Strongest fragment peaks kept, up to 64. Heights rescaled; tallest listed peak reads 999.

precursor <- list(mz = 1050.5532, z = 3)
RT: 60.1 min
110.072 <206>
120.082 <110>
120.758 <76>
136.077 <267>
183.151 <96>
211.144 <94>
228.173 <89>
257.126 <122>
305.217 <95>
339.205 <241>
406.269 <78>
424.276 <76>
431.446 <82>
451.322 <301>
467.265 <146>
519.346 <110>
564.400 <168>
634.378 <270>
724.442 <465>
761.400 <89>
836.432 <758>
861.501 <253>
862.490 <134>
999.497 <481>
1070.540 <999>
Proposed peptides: {"(tmtpro)-TLDSDYAPLQQFFVVMEHC(cam)LK(tmtpro)": "99%"}
Modified residues: a TMTpro tag on the N-terminus, carbamidomethylation on C19 and a TMTpro tag on K21 | Chemical formula: C131[13C]14H223N29[15N]4O40S2 | Calculated monoisotopic mass: 3148.6223 Da | Error: +4.9 ppm | Matched intensity: 92% | Cleavages seen: 10 of 20 | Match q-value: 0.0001 | Neutral mass: 3148.638 Da | Residues whose order the peaks leave open: S4-D5, P8-E17
Fragment matches: 110.072 imm H, 120.082 imm F, 136.077 imm Y, 183.151 PL-28 internal, 211.144 PL internal, 257.126 QQ internal, 305.217 whole tag, 339.205 PLQ internal, 406.269 b1, 451.322 y1, 467.265 PLQQ internal, 519.346 b2, 564.400 y2, 634.378 b3, 724.442 y3, 761.400 PLQQFF internal, 836.432 b5, 861.501 y4, 999.497 b6, 1070.540 b7

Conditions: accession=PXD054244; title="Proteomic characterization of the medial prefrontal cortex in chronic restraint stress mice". The sample comes from Mus musculus. Recorded for this sample: material: medial prefrontal cortex. Enzymatic digestion was performed using trypsin. Instrument used: Orbitrap Fusion Lumos.